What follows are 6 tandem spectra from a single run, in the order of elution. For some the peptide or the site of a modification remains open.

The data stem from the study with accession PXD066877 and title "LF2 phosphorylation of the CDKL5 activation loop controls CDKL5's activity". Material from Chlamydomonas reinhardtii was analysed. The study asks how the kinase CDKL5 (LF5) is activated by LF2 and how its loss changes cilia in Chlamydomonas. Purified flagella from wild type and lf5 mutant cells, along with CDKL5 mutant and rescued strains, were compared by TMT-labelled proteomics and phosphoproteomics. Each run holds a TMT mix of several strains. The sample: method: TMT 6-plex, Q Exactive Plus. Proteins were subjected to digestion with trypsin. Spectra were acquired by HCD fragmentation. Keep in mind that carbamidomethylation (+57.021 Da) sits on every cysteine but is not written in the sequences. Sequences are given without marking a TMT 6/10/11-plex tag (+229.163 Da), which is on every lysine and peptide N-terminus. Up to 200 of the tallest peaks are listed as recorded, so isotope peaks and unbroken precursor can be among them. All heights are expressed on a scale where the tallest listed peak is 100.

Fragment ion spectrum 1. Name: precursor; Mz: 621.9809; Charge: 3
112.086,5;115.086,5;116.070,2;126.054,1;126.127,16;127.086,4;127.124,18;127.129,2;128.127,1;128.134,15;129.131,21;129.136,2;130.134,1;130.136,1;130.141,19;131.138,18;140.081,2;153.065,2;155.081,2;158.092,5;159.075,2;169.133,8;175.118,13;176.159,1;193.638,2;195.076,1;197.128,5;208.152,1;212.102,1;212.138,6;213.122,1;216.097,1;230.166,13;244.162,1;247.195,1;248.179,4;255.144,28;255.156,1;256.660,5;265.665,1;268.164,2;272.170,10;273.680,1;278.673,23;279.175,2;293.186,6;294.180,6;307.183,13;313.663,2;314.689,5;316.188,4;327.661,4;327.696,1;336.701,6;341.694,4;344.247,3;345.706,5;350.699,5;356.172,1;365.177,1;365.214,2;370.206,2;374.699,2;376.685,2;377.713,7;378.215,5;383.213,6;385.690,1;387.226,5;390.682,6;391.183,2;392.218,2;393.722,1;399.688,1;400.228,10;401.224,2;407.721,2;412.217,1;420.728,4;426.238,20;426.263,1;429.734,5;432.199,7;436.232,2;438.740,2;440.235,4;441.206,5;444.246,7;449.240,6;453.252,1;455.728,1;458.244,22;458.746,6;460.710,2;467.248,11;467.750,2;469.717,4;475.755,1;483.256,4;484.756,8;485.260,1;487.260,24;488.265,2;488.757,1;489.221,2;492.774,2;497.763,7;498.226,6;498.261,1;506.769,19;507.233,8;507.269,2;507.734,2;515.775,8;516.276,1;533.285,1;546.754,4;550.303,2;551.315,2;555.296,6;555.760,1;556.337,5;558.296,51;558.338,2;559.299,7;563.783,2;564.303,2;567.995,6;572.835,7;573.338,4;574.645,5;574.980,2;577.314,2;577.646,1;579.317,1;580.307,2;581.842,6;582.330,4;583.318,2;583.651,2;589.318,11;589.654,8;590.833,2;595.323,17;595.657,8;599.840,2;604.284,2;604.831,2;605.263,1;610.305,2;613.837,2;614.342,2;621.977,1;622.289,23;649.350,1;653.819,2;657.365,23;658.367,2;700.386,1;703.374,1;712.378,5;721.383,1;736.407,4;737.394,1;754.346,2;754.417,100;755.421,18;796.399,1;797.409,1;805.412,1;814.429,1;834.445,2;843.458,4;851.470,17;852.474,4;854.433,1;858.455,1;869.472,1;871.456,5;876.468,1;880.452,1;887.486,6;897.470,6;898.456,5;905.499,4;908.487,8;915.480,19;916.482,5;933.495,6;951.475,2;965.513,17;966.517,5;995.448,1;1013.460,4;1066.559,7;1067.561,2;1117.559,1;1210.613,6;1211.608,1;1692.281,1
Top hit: RTS[Phospho]GSTGGPPVASGAPR
Posterior probability: 0.85
Other candidates: RT[Phospho]SGSTGGPPVASGAPR (prob. 0.15)
Positional isomers that this scan does not fully resolve.
Mass error: +0.3 ppm | Intensity explained: 68% | Source protein: Testis-expressed sequence 9 protein (CHLRE_05g235800v5, A0A2K3DSS2)
Assignments, taking the likeliest candidate:
y8 754.42
y6 558.30
y2-NH3 255.14
y5 487.26
b3-H3PO4++ 278.67
y7 657.37
b8-H3PO4++ 458.24
reporter ion 129.13
y9++ 426.24
b8-H3PO4 915.48
reporter ion 130.14
b9-H3PO4++ 506.77
reporter ion 127.12
y8 13C 755.42
reporter ion 131.14
y9 851.47
y11 965.51
reporter ion 126.13
reporter ion 128.13
y1 175.12
b4-H3PO4++ 307.18
p-H3PO4+++ 589.32
y4 400.23
y2 272.17
p-H3PO4+++ 13C 589.65
int(PV-CO) 169.13
b8++ 507.23
y10 908.49
y12 1066.56
y6 13C 559.30
y8++ 377.71
b10-H3PO4++ 555.30
b8-H2O++ 498.23
b8-H3PO4++ 13C 458.75
y14 1210.61
b5-H2O++ 390.68
int(PPV) 294.18
y1-NH3 158.09
immonium R-NH3 112.09
y8++ 13C 378.22
b6-H2O++ 441.21
int(PV) 197.13
b5-H3PO4++ 350.70
b3-H3PO4 556.34
y11 13C 966.52
b7-H3PO4++ 429.73
b8-H3PO4 13C 916.48
b14-H3PO4++ 712.38
y11++ 483.26
b9-H2O++ 546.75
b7-H2O++ 469.72
int(GP-CO) 127.09
b3++ 327.66
y8-H2O 736.41
y9 13C 852.47
b8 1013.46
int(PPVA) 365.21
int(GP) 155.08
y9-NH3 834.45
y5 13C 488.27
b3-H3PO4++ 13C 279.18
b5-H2O++ 13C 391.18
b8++ 13C 507.73
b9-H3PO4++ 13C 507.27
y7 13C 658.37
b1++ 193.64
int(TG) 159.08
b11-H3PO4++ 604.83
int(PVA) 268.16
reporter ion 127.13
b6-H3PO4++ 401.22
y12 13C 1067.56
b10++ 604.28
b11++ 653.82
reporter ion 129.14
y14 13C 1211.61
int(PVASG) 412.22
b5-H3PO4 700.39
p+++ 621.98
b4++ 356.17
int(TGG) 216.10
y8-NH3 737.39
b9++ 555.76
b7-H3PO4 858.46
reporter ion 130.14
reporter ion 130.13
int(GGP) 212.10
b5++ 399.69
b8-H2O 995.45
reporter ion 128.13
b2++ 244.16

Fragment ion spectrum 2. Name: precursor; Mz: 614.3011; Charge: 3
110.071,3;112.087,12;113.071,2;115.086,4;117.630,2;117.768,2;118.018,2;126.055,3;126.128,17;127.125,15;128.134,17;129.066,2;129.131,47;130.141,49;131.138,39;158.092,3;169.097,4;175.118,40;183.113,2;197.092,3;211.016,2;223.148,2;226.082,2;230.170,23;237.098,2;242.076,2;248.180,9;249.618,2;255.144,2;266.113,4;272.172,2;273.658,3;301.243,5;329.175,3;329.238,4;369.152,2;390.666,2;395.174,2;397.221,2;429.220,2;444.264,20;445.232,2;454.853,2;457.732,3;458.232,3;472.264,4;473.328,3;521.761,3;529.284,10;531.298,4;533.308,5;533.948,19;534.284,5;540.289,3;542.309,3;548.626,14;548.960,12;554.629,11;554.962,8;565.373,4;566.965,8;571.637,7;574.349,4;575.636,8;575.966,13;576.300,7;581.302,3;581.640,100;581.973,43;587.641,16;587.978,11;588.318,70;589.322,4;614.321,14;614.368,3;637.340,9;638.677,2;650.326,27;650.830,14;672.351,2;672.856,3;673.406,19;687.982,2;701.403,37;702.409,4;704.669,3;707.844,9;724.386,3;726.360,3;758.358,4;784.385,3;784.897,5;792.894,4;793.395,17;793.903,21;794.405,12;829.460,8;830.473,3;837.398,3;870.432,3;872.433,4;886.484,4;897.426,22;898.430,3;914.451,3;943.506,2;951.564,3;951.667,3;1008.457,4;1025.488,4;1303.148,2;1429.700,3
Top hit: VDSGLQGGGS[Phospho]QGGTRR
Posterior probability: 0.98
Mass error: +1.3 ppm | Intensity explained: 63% | Source protein: GYF domain-containing protein (CHLRE_04g225350v5, A0A2K3DUJ0)
Assignments:
p-H3PO4+++ 581.64
b4 588.32
reporter ion 130.14
reporter ion 129.13
p-H3PO4+++ 13C 581.97
y1 175.12
reporter ion 131.14
b5 701.40
y14-H3PO4++ 650.33
intact tag 230.17
b2 444.26
a5 673.41
reporter ion 126.13
reporter ion 128.13
reporter ion 127.13
y14-H3PO4++ 13C 650.83
immonium R-NH3 112.09
y5-NH3 529.28
y15-H3PO4++ 707.84
b6 829.46
a1 301.24
b15-H3PO4++ 784.90
b3 531.30
b4 13C 589.32
b5 13C 702.41
b7 886.48
b1 329.24
y4-NH3 472.26
y10-H3PO4 914.45
y1-NH3 158.09
y6-NH3++ 329.18
y5++ 273.66
y10-H3PO4++ 457.73
y11-H3PO4++ 521.76
y9-H3PO4++ 429.22
b8 943.51

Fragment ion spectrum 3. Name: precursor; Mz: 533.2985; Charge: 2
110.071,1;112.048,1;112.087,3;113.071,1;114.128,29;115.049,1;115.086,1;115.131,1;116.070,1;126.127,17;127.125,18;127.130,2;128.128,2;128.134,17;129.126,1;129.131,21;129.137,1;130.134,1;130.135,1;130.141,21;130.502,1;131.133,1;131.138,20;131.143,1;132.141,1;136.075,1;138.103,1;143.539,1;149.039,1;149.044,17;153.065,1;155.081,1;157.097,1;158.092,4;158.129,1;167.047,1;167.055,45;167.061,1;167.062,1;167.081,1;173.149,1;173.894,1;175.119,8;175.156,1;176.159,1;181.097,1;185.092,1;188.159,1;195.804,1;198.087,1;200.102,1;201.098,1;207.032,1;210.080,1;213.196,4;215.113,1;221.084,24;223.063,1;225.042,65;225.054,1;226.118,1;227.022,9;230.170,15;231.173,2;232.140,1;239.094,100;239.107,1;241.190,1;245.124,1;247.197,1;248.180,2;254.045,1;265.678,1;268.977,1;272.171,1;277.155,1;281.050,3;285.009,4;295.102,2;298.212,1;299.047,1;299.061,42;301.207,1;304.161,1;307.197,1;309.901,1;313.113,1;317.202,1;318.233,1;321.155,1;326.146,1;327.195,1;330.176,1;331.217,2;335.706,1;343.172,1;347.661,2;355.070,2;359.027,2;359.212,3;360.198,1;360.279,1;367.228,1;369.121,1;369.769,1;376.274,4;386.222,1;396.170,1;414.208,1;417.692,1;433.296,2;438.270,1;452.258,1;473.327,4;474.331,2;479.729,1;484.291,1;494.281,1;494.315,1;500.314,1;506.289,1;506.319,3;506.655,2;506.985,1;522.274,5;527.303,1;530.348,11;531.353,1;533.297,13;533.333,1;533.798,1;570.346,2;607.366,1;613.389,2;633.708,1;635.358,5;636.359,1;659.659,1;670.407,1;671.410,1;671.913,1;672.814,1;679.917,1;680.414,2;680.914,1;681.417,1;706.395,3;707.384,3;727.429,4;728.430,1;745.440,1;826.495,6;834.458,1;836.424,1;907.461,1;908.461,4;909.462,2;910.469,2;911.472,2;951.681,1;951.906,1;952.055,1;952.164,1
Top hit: EYLAQGR
Posterior probability: 0.90
Mass error: +0.7 ppm | Intensity explained: 30% | Source protein: 5'-nucleotidase (CHLRE_03g180450v5, A0A2K3DXP6)
Assignments:
reporter ion 129.13
reporter ion 130.14
reporter ion 131.14
reporter ion 127.13
reporter ion 126.13
reporter ion 128.13
intact tag 230.17
p++ 533.30
y1 175.12
b3 635.36
b2 522.27
y1-NH3 158.09
y6 707.38
b4 706.40
immonium R-NH3 112.09
b1 359.21
reporter ion 128.13
intact tag 13C 231.17
reporter ion 127.13
a1 331.22
reporter ion 129.14
reporter ion 131.14
reporter ion 130.14
reporter ion 130.13
a2 494.28
immonium Y 136.08
y3-NH3 343.17
p++ 13C 533.80
b5 834.46
a3 607.37
reporter ion 13C 132.14
y2-NH3 215.11
reporter ion 131.13
y4-NH3 414.21
y2 232.14
y3 360.20
b3 13C 636.36
reporter ion 129.13

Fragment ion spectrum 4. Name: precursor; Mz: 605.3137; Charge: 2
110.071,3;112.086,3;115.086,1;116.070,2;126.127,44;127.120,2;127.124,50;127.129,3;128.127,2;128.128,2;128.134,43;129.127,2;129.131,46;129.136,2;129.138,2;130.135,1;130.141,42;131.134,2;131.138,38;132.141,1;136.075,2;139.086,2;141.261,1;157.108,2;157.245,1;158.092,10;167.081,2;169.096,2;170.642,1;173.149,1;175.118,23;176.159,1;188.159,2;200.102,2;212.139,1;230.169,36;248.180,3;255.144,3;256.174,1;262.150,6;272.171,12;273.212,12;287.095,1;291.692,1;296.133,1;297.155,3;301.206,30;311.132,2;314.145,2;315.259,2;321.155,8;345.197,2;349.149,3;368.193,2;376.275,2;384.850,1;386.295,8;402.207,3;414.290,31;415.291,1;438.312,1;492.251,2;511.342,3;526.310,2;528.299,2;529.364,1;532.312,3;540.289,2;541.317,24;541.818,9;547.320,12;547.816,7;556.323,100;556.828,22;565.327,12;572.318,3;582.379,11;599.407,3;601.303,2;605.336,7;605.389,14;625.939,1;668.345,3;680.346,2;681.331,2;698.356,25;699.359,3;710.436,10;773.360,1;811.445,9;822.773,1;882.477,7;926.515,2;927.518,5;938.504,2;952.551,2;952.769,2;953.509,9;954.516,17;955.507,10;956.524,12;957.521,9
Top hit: ALPAQAS[Phospho]SR
Posterior probability: 0.90
Other candidates: ALPAQASS[Phospho]R (prob. 0.05)
Positional isomers that this scan does not fully resolve.
Mass error: +0.9 ppm | Intensity explained: 71% | Source protein: Uncharacterized protein (CHLRE_06g305000v5, A0A2K3DR79)
Assignments, taking the likeliest candidate:
p-H3PO4++ 556.32
reporter ion 127.12
reporter ion 129.13
reporter ion 126.13
reporter ion 128.13
reporter ion 130.14
reporter ion 131.14
intact tag 230.17
b2 414.29
b1 301.21
y7-H3PO4 698.36
y1 175.12
p-H3PO4++ 13C 556.83
a1 273.21
b4 582.38
y1-NH3 158.09
b5 710.44
y8-H3PO4 811.45
a2 386.30
y2 262.15
int(PAQ) 297.16
reporter ion 127.13
immonium R-NH3 112.09
y7-H3PO4 13C 699.36
b3 511.34
y4-H3PO4 402.21
reporter ion 129.13
reporter ion 127.12
y1-H2O 157.11
reporter ion 131.13
y6-H3PO4 601.30
int(PA) 169.10
reporter ion 129.14
int(PAQA) 368.19
reporter ion 129.14
reporter ion 128.13
reporter ion 128.13
int(AQ) 200.10
reporter ion 130.14
b2 13C 415.29
reporter ion 13C 132.14

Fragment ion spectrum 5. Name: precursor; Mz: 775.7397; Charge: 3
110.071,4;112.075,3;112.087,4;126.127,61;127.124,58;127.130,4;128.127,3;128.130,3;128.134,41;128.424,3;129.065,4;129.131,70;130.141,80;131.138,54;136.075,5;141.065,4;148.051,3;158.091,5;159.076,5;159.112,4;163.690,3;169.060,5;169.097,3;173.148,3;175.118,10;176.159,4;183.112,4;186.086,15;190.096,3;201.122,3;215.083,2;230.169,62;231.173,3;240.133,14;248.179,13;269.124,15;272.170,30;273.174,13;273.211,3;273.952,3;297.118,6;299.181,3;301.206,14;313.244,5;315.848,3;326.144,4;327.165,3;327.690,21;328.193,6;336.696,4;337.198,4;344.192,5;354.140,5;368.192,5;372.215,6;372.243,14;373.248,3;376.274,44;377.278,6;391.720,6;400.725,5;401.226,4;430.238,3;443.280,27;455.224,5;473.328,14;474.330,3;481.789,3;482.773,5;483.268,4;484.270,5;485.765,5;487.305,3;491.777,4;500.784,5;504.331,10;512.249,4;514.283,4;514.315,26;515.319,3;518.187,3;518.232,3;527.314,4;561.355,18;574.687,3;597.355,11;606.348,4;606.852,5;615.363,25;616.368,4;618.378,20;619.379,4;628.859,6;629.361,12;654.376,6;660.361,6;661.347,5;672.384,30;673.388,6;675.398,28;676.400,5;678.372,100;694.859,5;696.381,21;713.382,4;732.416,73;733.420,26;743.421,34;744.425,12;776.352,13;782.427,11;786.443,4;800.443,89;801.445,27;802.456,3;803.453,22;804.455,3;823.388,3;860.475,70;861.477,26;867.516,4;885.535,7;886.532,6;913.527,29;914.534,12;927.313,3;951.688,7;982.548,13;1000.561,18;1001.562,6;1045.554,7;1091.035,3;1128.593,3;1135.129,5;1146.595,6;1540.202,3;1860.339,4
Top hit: AAAATGAGLSVT[Phospho]GQGAGGGGQK
Posterior probability: 0.70
Other candidates: AAAATGAGLS[Phospho]VTGQGAGGGGQK (prob. 0.30)
Positional isomers that this scan does not fully resolve.
Source protein: Dynein regulatory complex subunit 2 (DRC2, A8JB22)
Assignments, taking the likeliest candidate:
b8 800.44
reporter ion 130.14
y6 732.42
y8 860.48
reporter ion 129.13
intact tag 230.17
reporter ion 126.13
reporter ion 127.12
reporter ion 131.14
y1 376.27
reporter ion 128.13
b7 743.42
b6 672.38
b9 913.53
y5 675.40
b3 443.28
b8 13C 801.45
y8 13C 861.48
y6 13C 733.42
b4 514.32
b5 615.36
y7 803.45
y4 618.38
y3 561.36
b10 1000.56
int(GQ) 186.09
b2 372.24
b1 301.21
b10-H2O 982.55
b7 13C 744.43
b9 13C 914.53
b8-H2O 782.43
b5-H2O 597.36
y2 504.33
y10 1045.55
a9 885.54
b10 13C 1001.56
b6-H2O 654.38
b6 13C 673.39
y1 13C 377.28
a9 13C 886.53
y5 13C 676.40
int(GQ-CO) 158.09
int(TG) 159.08
b5 13C 616.37
int(TG-H2O) 141.07
reporter ion 127.13
int(LS-H2O) 183.11
int(GA) 129.07
y4 13C 619.38
b2 13C 373.25
y2-NH3 487.31
y11-H3PO4 1128.59
reporter ion 128.13
y7 13C 804.46
reporter ion 128.13
intact tag 13C 231.17
a1 273.21
int(LS) 201.12
b4 13C 515.32

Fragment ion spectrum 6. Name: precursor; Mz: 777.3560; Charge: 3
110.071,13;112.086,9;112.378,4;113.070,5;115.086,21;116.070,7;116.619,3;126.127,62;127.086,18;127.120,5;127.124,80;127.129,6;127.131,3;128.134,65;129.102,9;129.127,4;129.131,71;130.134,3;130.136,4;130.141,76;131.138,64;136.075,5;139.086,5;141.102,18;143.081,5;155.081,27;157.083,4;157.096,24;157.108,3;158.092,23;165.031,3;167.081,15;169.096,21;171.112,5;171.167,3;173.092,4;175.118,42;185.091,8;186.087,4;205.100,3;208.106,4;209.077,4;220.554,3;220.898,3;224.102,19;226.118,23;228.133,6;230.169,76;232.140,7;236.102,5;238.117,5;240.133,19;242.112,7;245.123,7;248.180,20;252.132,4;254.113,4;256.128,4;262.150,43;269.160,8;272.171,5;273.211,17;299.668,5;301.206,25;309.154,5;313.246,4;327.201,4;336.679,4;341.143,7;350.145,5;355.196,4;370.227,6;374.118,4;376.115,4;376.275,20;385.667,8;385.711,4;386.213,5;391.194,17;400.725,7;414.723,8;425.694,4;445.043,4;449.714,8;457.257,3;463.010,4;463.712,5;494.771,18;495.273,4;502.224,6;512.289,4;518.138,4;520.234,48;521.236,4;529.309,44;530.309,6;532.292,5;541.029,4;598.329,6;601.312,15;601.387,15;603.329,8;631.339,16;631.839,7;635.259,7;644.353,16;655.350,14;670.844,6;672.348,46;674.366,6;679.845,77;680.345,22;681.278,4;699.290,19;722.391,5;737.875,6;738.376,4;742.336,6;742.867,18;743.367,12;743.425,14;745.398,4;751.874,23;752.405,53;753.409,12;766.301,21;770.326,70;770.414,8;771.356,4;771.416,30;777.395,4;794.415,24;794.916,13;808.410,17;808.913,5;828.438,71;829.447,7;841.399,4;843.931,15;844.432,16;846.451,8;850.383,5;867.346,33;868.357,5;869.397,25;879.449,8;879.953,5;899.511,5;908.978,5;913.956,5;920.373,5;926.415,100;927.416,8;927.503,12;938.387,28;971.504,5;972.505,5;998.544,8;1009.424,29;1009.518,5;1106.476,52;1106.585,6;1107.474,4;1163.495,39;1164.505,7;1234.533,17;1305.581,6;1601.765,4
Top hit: AS[Phospho]SSGAVGVAAGPAATMDEESR
Posterior probability: 0.45
Other candidates: ASS[Phospho]SGAVGVAAGPAATMDEESR (prob. 0.35); ASSS[Phospho]GAVGVAAGPAATMDEESR (prob. 0.15)
Positional isomers that this scan does not fully resolve.
Source protein: Uncharacterized protein (CHLRE_01g004200v5, A0A2K3E4Z5)
Assignments, taking the likeliest candidate:
b8 926.42
reporter ion 127.12
intact tag 230.17
reporter ion 130.14
b8-H3PO4 828.44
reporter ion 129.13
b6 770.33
reporter ion 128.13
reporter ion 131.14
reporter ion 126.13
y10 1106.48
y4 520.23
b6-H3PO4 672.35
y2 262.15
y1 175.12
y11 1163.50
y7 867.35
b7-H3PO4 771.42
y9 1009.42
y8 938.39
int(GP) 155.08
b7 869.40
b1 301.21
int(VG) 157.10
y1-NH3 158.09
int(AGP) 226.12
y6 766.30
int(PA) 169.10
int(AA-CO) 115.09
int(PAA) 240.13
b5 699.29
int(PA-CO) 141.10
int(GP-CO) 127.09
a1 273.21
y12 1234.53
y3 391.19
b5-H3PO4 601.31
b9-H3PO4 927.50
immonium R-NH3 112.09
int(VG-CO) 129.10
b8 13C 927.42
b10-H3PO4 998.54
y2-NH3 245.12
y11 13C 1164.51
y5 635.26
b8-H3PO4 13C 829.45
y4-H2O 502.22
a6 742.34
int(GAV) 228.13
y13 1305.58
b2-H3PO4 370.23
reporter ion 127.13
y8-H2O 920.37
y7 13C 868.36
int(AV) 171.11
reporter ion 127.12
int(AA) 143.08
int(AT) 173.09
b5-H2O 681.28
reporter ion 130.14
y10 13C 1107.47
int(DEE) 374.12
int(AVGV) 327.20
y4 13C 521.24
int(MDE) 376.12
a7 841.40
reporter ion 129.13
p-H2O+++ 771.36
b3-H3PO4 457.26
reporter ion 130.13
y1-H2O 157.11
reporter ion 127.13